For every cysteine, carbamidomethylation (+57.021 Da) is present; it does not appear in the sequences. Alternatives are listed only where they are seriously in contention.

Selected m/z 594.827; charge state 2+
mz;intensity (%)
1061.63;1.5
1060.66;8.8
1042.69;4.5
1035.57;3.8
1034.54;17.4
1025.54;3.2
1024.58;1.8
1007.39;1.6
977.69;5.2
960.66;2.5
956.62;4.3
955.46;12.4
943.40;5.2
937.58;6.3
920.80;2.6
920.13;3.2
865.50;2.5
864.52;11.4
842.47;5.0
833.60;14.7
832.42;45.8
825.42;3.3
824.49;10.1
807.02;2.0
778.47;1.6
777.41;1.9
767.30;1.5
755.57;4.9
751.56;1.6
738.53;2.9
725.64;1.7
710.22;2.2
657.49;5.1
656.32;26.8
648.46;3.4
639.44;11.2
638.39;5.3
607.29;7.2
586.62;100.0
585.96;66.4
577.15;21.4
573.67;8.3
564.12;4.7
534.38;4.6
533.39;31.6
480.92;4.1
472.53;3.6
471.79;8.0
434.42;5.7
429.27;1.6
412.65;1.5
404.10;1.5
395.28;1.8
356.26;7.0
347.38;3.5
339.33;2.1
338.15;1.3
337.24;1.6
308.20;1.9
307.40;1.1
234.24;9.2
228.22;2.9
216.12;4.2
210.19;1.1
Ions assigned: 216.12 = y2-H2O+ | 234.24 = y2+ | 308.20 = b3-NH3+ | 347.38 = y3+ | 395.28 = b4-NH3+ | 434.42 = y4+ | 533.39 = y5+ | 534.38 = y5+ M+1 | 585.96 = prec-H2O++ | 638.39 = b6-H2O+ | 639.44 = b6-NH3+ | 648.46 = y6+ | 656.32 = b6+ | 657.49 = b6+ M+1 | 738.53 = b7-NH3+ | 755.57 = b7+ | 824.49 = b8-H2O+ | 842.47 = b8+ | 864.52 = y8+ | 865.50 = y8+ M+1 | 937.58 = b9-H2O+ | 955.46 = b9+ | 956.62 = b9+ M+1 | 977.69 = y9+ | 1024.58 = b10-H2O+ | 1025.54 = b10-NH3+ | 1034.54 = y10+ | 1035.57 = y10+ M+1 | 1042.69 = b10+
Peptide: (+26)-KGLSEDVSISK (90%)
PTMs: an acetaldehyde adduct on the N-terminus; Monoisotopic mass: 1187.6398 Da; Bonds covered: 9 of 10; Organism: Homo sapiens; Measured neutral mass: 1187.639 Da

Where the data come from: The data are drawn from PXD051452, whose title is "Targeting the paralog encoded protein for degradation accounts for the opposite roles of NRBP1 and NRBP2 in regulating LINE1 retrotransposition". Source organism: Homo sapiens. Sample details: strain: MCF-7; material: cells; extract: immunoprecipitate, in-gel trypsin digest. Digest: trypsin. MS2 resolution: low (0.5 m/z tolerance).